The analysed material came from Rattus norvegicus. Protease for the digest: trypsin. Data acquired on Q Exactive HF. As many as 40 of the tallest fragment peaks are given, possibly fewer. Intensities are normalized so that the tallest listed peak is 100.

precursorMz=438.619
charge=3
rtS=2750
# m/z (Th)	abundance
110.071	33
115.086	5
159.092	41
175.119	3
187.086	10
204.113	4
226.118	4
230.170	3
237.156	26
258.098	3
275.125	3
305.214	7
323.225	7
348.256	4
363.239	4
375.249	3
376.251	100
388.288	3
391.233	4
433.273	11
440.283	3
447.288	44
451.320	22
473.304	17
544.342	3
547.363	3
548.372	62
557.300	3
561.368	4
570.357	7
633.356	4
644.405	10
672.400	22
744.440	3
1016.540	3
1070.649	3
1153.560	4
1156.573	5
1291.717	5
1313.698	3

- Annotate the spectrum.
  451.320 is y1 +K(+304.21), 548.372 is y2 +P, 376.251 is b1 +(+304.21)-A, 473.304 is b2 +P, 570.357 is b3 +P, 348.256 is a1, 391.233 is int PPPV, 305.214 is tag ion

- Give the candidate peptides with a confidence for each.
  (+304.21)-APPPVPK(+304.21)
Reliability: 0.99

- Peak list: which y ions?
  y1 and y2.

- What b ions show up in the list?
  b1, b2 and b3.

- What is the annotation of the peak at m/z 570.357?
  At m/z 570.357 the ion is b3, which denotes the first 3 residues (APP), charge 1+.

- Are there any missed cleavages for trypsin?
  Zero missed sites.